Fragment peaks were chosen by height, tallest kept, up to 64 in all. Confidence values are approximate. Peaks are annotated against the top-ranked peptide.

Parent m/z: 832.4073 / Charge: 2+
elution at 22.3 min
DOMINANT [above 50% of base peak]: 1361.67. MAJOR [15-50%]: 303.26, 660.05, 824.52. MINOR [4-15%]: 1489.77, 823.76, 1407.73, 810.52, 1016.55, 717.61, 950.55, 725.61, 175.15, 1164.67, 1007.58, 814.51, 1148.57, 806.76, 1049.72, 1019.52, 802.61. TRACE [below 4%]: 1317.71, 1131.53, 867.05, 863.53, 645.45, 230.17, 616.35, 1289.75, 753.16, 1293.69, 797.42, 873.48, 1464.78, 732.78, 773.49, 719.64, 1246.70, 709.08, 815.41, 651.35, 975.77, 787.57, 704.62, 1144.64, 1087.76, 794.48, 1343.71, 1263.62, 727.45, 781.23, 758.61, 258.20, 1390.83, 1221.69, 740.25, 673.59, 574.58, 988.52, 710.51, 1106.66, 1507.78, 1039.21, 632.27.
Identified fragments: 175.15 y1 +R, 303.26 y2 +K, 645.45 y5 +QVD, 660.05 y11++, 717.61 y12++ +D, 1019.52 b9, 1246.70 b11 +QV, 1361.67 b12 +D, 1489.77 b13 +K, 1343.71 b12-H2O, 823.76 prec-H2O++
Suggested sequence: TEDTGMRVEQVDKR [99%]
Theoretical neutral mass: 1662.7995 Da
Error: +0.3 ppm
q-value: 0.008
Neutral mass: 1662.800 Da
Order taken from the database: T1-E2, T4-E9, Q10-V11

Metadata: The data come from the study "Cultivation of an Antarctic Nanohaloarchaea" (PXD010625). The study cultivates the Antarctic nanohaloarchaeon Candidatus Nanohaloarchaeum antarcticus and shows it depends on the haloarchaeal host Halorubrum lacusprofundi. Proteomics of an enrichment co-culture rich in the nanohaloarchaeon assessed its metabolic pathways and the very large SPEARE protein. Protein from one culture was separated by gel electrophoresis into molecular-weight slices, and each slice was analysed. The sample: run type: fraction series; organism: Candidatus Nanohaloarchaeum antarcticus with Halorubrum lacusprofundi (enrichment co-culture); material: cells (whole cell protein extract); extract: SDS-PAGE gel slice, in-gel trypsin digest; fraction: gel slice 52-95 kDa. For digestion, trypsin was used. Spectrometer: Orbitrap Fusion Lumos. Fragment masses are of low resolution, good to about 0.5 m/z.